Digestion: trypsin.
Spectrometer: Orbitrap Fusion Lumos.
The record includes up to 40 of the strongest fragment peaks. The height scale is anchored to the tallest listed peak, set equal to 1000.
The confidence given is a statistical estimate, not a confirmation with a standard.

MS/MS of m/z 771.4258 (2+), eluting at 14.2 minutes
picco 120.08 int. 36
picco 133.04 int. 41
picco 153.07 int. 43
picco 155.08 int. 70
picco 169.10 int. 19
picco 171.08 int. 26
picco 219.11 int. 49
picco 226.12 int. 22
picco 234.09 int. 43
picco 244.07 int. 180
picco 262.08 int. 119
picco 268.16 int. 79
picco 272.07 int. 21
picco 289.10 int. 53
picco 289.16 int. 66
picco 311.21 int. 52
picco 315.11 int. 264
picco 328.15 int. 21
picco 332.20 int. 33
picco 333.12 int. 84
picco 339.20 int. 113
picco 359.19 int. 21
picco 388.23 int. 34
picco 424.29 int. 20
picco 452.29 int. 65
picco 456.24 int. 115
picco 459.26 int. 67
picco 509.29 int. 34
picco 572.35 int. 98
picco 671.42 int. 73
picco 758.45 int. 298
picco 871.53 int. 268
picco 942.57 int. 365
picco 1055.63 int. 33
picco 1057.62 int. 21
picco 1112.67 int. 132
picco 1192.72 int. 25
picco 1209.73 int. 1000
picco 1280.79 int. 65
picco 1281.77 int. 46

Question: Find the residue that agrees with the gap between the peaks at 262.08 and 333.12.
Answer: Here the gap is 71.04, a match for alanine (A) with its residue mass of 71.04.

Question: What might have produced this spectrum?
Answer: C(+57.02)TAPGLALSVLAVGGR
Certainty: confident

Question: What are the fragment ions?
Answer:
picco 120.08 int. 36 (?)
picco 133.04 int. 41 (a1)
picco 153.07 int. 43 (?)
picco 155.08 int. 70 (internal PG)
picco 169.10 int. 19 (internal AP)
picco 171.08 int. 26 (?)
picco 219.11 int. 49 (?)
picco 226.12 int. 22 (internal APG)
picco 234.09 int. 43 (a2)
picco 244.07 int. 180 (b2-H2O)
picco 262.08 int. 119 (b2)
picco 268.16 int. 79 (internal PGL)
picco 272.07 int. 21 (?)
picco 289.10 int. 53 (?)
picco 289.16 int. 66 (y3)
picco 311.21 int. 52 (?)
picco 315.11 int. 264 (b3-H2O)
picco 328.15 int. 21 (?)
picco 332.20 int. 33 (?)
picco 333.12 int. 84 (b3)
picco 339.20 int. 113 (internal APGL)
picco 359.19 int. 21 (?)
picco 388.23 int. 34 (y4)
picco 424.29 int. 20 (?)
picco 452.29 int. 65 (internal PGLAL)
picco 456.24 int. 115 (?)
picco 459.26 int. 67 (y5)
picco 509.29 int. 34 (?)
picco 572.35 int. 98 (y6)
picco 671.42 int. 73 (y7)
picco 758.45 int. 298 (y8)
picco 871.53 int. 268 (y9)
picco 942.57 int. 365 (y10)
picco 1055.63 int. 33 (?)
picco 1057.62 int. 21 (?)
picco 1112.67 int. 132 (y12)
picco 1192.72 int. 25 (y13-NH3)
picco 1209.73 int. 1000 (y13)
picco 1280.79 int. 65 (y14)
picco 1281.77 int. 46 (?)

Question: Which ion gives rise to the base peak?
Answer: Ion: y13. m/z: 1209.73. Corresponds to the last 13 residues (PGLALSVLAVGGR), charge 1+.

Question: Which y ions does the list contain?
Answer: y3, y4, y5, y6, y7, y8, y9, y10, y12, y13 and y14.

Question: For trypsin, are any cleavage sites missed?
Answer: Missed sites: 0.

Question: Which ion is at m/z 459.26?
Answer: That peak, m/z 459.26, is y5: the last 5 residues (AVGGR), charge 1+.